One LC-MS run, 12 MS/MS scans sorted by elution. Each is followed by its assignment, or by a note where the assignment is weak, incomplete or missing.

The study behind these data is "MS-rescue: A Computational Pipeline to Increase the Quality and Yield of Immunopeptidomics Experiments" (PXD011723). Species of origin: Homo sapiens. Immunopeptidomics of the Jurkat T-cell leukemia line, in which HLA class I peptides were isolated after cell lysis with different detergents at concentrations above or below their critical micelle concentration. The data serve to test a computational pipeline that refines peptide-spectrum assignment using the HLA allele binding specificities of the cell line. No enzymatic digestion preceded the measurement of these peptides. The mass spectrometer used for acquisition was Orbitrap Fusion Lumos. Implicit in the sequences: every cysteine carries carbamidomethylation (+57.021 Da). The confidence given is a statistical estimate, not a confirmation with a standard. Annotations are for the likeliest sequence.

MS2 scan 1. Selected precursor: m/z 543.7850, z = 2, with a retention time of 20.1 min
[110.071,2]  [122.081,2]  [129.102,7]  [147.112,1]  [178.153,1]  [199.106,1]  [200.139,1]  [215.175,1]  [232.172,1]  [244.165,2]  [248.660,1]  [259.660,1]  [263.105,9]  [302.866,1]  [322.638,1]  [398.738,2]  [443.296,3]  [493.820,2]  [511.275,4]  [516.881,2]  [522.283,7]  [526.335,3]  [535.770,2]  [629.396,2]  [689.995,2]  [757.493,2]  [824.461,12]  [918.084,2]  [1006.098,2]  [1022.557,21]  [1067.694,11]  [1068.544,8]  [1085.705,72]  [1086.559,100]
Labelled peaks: no assignments
Sequence: unknown
Measured neutral mass: 1085.555 Da

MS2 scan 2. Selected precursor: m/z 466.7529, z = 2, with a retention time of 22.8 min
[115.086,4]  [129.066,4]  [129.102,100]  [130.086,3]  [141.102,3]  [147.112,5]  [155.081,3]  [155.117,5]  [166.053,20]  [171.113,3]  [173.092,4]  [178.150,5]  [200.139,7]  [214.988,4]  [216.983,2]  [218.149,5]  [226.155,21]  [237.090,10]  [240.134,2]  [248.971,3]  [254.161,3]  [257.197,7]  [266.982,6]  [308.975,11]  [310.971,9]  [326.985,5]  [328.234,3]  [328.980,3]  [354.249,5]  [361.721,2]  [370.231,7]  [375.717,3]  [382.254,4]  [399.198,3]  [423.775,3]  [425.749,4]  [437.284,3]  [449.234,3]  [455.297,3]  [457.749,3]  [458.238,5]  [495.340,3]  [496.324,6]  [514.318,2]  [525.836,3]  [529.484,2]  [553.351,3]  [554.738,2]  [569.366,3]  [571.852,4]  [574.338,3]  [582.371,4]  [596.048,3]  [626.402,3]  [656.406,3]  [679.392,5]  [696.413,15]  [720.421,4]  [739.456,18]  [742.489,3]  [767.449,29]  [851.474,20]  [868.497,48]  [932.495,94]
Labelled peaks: 166.053 is y(1); 173.092 is y(2)-CH4SO; 237.090 is y(2); 254.161 is b(2); 375.717 is b(7)-NH3 2+; 382.254 is b(3); 457.749 is parent-H2O 2+; 458.238 is parent-NH3 2+; 495.340 is b(4); 582.371 is b(5); 679.392 is b(6)-NH3; 696.413 is b(6); 739.456 is a(7); 767.449 is b(7); 932.495 is parent
Sequence: RPKLSNAM[Oxidation] 99%
Mass error: +0.3 ppm
Protein's organism: Homo sapiens
Measured neutral mass: 931.491 Da

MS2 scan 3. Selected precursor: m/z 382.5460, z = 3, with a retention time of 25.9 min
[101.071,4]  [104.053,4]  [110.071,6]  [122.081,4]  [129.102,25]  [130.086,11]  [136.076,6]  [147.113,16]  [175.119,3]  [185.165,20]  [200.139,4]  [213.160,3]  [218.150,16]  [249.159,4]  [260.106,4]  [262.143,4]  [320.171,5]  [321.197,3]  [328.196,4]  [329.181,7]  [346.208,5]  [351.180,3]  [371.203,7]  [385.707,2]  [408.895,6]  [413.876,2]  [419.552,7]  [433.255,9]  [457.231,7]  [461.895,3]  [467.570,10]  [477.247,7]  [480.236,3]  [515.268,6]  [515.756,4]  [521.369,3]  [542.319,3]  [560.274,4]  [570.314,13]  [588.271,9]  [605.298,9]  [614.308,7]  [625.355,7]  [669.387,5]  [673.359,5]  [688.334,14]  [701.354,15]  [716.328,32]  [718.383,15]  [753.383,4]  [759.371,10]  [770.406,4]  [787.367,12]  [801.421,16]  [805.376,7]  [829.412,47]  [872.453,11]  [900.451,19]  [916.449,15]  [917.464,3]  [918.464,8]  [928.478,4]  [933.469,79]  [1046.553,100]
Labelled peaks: 101.071 is imm(Q); 104.053 is imm(M); 110.071 is imm(H); 129.102 is y(1)-H2O; 130.086 is y(1)-NH3; 136.076 is imm(Y); 147.113 is y(1); 185.165 is a(2); 200.139 is y(2)-H2O; 213.160 is b(2); 218.150 is y(2); 260.106 is internal MQ; 320.171 is internal YR; 328.196 is y(3)-H2O; 329.181 is y(3)-NH3; 346.208 is y(3); 385.707 is y(6) 2+; 433.255 is internal LYR; 457.231 is internal YRH; 477.247 is y(4); 515.268 is y(8)-NH3 2+; 570.314 is internal LYRH; 588.271 is internal YRHM; 614.308 is y(5); 669.387 is b(5); 753.383 is y(6)-NH3; 770.406 is y(6); 916.449 is y(7)-NH3; 928.478 is b(7); 933.469 is y(7); 1046.553 is y(8)
Sequence: VLYRHMQAK 99%
Mass error: -1.2 ppm
Protein's organism: Homo sapiens
Measured neutral mass: 1144.616 Da

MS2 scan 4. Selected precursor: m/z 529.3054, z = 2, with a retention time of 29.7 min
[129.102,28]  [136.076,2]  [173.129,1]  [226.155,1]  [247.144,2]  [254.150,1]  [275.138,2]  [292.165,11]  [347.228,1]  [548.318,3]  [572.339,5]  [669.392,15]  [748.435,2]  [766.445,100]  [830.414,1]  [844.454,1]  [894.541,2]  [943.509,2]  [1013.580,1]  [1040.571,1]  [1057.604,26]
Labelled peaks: 136.076 is imm(Y); 226.155 is internal KP; 275.138 is b(2)-NH3; 292.165 is b(2); 347.228 is y(3); 548.318 is internal PPPQK; 572.339 is y(5); 669.392 is y(6); 748.435 is y(7)-H2O; 766.445 is y(7); 894.541 is y(8); 1057.604 is parent
Sequence: YKPPPQKSL 99%
Mass error: -0.5 ppm
Protein's organism: Homo sapiens
Measured neutral mass: 1056.596 Da

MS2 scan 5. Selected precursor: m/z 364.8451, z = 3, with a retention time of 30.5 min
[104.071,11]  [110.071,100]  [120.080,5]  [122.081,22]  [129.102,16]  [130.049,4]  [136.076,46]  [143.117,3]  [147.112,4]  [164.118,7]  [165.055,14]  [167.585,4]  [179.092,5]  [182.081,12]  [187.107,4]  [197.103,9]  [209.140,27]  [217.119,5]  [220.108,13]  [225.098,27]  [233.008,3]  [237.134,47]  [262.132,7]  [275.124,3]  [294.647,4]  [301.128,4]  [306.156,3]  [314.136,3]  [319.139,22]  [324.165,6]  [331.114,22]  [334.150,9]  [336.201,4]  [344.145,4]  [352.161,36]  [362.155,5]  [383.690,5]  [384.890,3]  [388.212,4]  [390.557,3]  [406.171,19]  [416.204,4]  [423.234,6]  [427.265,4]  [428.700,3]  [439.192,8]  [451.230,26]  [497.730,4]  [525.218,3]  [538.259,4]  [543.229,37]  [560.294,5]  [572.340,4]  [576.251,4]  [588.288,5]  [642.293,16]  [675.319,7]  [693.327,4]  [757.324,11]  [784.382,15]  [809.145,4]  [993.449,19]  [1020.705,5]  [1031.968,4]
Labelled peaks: 110.071 is imm(H); 136.076 is imm(Y); 182.081 is y(1); 197.103 is internal HS-CO; 209.140 is a(2); 225.098 is internal HS; 237.134 is b(2); 301.128 is y(2)-H2O; 306.156 is internal VHS-H2O; 319.139 is y(2); 324.165 is internal VHS; 336.201 is b(3); 344.145 is internal HSH-H2O; 352.161 is internal HVD; 362.155 is internal HSH; 406.171 is y(3); 423.234 is a(4); 428.700 is y(7) 2+; 439.192 is internal DVHS; 451.230 is b(4); 525.218 is y(4)-H2O; 543.229 is y(4); 642.293 is y(5); 757.324 is y(6); 993.449 is y(8)
Sequence: VHVDVHSHY 99%
Mass error: -1.3 ppm
Protein's organism: Homo sapiens
Measured neutral mass: 1091.513 Da

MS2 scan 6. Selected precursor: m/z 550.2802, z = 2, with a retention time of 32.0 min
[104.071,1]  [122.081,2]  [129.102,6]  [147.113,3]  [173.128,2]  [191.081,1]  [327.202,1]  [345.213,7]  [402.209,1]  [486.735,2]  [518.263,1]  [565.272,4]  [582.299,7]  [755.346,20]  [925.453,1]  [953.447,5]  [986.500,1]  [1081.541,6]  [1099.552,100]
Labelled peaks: no assignments
Sequence: unassigned
Measured neutral mass: 1098.546 Da

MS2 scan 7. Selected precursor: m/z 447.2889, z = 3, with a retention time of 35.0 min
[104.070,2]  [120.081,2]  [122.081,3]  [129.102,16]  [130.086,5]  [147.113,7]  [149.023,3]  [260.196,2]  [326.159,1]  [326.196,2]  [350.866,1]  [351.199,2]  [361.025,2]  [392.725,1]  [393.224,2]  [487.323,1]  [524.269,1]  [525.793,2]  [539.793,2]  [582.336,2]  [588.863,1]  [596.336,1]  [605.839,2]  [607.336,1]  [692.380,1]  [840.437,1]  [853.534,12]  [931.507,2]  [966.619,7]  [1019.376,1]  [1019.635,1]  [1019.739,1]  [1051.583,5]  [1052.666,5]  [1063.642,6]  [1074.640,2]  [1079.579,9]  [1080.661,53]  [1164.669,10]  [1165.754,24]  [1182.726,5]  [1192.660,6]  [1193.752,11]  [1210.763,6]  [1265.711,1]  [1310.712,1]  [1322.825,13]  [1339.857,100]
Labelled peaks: 129.102 is y(1)-H2O; 130.086 is y(1)-NH3; 147.113 is y(1); 260.196 is y(2); 487.323 is y(4); 588.863 is b(10)-NH3 2+; 853.534 is b(7); 966.619 is b(8); 1052.666 is a(9); 1063.642 is b(9)-NH3; 1080.661 is b(9); 1165.754 is a(10); 1193.752 is b(10); 1339.857 is parent
Sequence: RIKRALDLNLK 90%
Mass error: -0.8 ppm
Protein's organism: Homo sapiens
Measured neutral mass: 1338.845 Da

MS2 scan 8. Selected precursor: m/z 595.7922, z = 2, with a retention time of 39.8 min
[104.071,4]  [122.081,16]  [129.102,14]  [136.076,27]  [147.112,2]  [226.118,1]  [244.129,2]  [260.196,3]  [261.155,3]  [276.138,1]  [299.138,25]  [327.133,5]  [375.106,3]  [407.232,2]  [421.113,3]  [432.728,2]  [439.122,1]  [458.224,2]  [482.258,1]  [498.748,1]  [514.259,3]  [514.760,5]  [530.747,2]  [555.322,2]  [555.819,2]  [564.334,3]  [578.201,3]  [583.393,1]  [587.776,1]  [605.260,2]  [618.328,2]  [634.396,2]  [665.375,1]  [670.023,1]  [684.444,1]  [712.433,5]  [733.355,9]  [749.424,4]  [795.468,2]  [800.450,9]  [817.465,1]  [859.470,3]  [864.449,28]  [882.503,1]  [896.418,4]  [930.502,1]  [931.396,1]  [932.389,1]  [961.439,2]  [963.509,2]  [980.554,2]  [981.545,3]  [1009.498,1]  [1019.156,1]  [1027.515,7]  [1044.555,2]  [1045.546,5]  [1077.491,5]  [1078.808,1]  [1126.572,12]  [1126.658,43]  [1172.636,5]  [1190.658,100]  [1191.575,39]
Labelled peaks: 136.076 is imm(Y); 458.224 is b(4); 605.260 is b(5); 733.355 is b(6); 896.418 is b(7); 1009.498 is b(8); 1077.491 is y(8)
Sequence: LTQDM[Oxidation]KYLY 75%
Measured neutral mass: 1189.570 Da

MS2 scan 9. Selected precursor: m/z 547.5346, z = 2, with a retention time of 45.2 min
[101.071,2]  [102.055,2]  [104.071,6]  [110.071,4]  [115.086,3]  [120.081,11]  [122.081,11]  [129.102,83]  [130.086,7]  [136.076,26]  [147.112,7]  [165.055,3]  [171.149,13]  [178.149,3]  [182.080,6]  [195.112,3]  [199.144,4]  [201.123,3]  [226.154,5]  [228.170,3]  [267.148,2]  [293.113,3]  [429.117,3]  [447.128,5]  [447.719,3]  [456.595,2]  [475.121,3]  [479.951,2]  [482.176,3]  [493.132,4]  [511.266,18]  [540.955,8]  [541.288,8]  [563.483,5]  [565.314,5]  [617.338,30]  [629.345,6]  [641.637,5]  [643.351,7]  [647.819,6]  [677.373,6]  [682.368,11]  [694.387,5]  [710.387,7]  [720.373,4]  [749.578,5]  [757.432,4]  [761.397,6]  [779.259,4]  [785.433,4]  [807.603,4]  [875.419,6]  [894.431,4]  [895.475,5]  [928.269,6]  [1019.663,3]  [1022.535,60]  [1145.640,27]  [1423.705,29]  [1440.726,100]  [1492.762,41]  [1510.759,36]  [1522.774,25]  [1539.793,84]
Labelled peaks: no assignments
Sequence: unassigned
Measured neutral mass: 1093.055 Da

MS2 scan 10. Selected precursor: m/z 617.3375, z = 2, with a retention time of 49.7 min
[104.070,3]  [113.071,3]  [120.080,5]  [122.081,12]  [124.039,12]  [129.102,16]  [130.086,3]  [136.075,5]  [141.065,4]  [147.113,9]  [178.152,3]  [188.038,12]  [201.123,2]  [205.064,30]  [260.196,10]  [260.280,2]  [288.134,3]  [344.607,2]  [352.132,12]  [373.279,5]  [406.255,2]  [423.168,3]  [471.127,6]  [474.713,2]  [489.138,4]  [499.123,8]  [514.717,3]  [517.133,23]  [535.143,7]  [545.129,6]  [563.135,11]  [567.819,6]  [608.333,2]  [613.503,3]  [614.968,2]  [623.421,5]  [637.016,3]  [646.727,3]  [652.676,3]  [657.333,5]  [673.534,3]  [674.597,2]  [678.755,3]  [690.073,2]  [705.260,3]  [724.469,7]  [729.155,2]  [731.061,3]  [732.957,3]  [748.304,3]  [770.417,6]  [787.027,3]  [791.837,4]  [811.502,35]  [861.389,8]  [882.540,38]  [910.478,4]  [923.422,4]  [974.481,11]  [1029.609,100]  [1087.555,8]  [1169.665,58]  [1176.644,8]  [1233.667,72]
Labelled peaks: 120.080 is imm(F); 129.102 is y(1)-H2O; 130.086 is y(1)-NH3; 141.065 is b(2)-CH4SO; 147.113 is y(1); 205.064 is b(2); 260.196 is y(2); 288.134 is b(3)-CH4SO; 352.132 is b(3); 373.279 is y(3); 406.255 is y(7) 2+; 423.168 is b(4); 608.333 is parent-H2O 2+; 623.421 is y(5); 724.469 is y(6); 748.304 is b(7); 811.502 is y(7); 861.389 is b(8); 882.540 is y(8); 910.478 is b(9)-CH4SO; 974.481 is b(9); 1029.609 is y(9); 1087.555 is b(10); 1176.644 is y(10); 1233.667 is parent
Sequence: GM[Oxidation]FASTHLILK 99%
Mass error: +1.4 ppm
Protein's organism: Homo sapiens
Measured neutral mass: 1232.660 Da

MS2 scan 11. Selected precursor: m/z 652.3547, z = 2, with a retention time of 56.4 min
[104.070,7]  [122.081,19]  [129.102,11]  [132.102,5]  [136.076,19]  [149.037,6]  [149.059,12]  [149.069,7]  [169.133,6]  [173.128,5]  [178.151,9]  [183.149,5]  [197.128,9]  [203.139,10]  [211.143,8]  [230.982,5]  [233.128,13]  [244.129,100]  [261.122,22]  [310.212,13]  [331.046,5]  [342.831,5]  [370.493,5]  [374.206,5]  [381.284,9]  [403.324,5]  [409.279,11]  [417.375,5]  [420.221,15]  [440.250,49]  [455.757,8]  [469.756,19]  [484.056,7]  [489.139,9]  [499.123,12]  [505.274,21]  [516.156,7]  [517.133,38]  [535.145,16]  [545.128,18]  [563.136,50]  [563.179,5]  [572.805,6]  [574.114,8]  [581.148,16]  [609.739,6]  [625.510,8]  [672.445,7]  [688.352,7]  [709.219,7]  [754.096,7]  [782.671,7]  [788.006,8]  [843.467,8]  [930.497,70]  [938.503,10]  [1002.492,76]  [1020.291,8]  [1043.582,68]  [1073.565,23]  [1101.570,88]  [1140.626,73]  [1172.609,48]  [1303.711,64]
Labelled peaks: 132.102 is y(1); 136.076 is imm(Y); 183.149 is internal PL-CO; 203.139 is y(2); 211.143 is internal PL; 233.128 is a(2); 261.122 is b(2); 374.206 is b(3); 843.467 is y(7); 930.497 is y(8); 1002.492 is b(8); 1043.582 is y(9); 1073.565 is a(9); 1101.570 is b(9); 1140.626 is y(10); 1172.609 is b(10)
Sequence: YPLSERQQVAL 98%
Mass error: +1.3 ppm
Protein's organism: Homo sapiens
Measured neutral mass: 1302.695 Da

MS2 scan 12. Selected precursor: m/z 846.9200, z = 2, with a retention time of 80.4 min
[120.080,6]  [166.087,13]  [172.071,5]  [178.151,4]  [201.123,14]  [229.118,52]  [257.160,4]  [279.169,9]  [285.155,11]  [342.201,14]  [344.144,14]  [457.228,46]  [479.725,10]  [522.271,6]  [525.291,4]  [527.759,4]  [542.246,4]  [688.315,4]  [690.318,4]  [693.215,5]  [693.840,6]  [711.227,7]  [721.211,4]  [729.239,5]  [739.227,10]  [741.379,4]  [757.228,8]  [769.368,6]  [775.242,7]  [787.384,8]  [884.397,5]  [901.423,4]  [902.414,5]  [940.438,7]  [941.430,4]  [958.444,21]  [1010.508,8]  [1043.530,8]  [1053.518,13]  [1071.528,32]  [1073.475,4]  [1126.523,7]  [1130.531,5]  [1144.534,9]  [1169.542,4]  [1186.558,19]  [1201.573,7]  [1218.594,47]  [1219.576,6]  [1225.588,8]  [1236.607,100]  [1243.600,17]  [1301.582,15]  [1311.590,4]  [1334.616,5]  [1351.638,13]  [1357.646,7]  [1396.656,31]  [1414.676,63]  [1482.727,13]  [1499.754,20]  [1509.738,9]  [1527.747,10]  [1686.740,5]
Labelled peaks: no assignments
Sequence: unidentified
Measured neutral mass: 1691.825 Da